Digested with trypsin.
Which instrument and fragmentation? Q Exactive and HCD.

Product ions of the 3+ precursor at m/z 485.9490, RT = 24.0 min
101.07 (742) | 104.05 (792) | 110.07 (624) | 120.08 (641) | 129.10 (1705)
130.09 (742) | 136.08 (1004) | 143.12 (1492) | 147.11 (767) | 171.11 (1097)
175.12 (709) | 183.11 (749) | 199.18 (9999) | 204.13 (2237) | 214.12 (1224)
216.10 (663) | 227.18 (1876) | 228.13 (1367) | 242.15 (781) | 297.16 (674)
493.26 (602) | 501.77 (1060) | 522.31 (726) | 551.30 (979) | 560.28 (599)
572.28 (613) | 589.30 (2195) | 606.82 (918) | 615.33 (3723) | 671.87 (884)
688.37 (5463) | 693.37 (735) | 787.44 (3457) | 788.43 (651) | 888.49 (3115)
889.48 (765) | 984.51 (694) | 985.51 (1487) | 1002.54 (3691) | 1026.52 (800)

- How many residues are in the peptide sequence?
  14 residues.

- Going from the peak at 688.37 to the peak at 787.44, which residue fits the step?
  Here the gap is 99.07, a match for valine (V) with its residue mass of 99.07.

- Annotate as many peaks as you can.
  m/z 147.11: y1
m/z 204.13: y2
m/z 589.30: y5
m/z 688.37: y6
m/z 787.44: y7
m/z 888.49: y8
m/z 1002.54: y9
m/z 501.77: y9²⁺
m/z 551.30: y10²⁺
m/z 615.33: y12²⁺
m/z 671.87: y13²⁺
m/z 227.18: b2
m/z 129.10: y1-H2O
m/z 130.09: y1-NH3
m/z 572.28: y5-NH3
m/z 985.51: y9-NH3
m/z 493.26: y9-NH3²⁺
m/z 606.82: y12-NH3²⁺
m/z 199.18: a2
m/z 143.12: internal-IG-CO
m/z 171.11: internal-IG
m/z 214.12: internal-VN
m/z 216.10: internal-NT
m/z 228.13: internal-GAV
m/z 242.15: internal-IGA

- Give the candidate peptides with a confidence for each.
  LIGAVNTVVNRDGK (confidence 99%)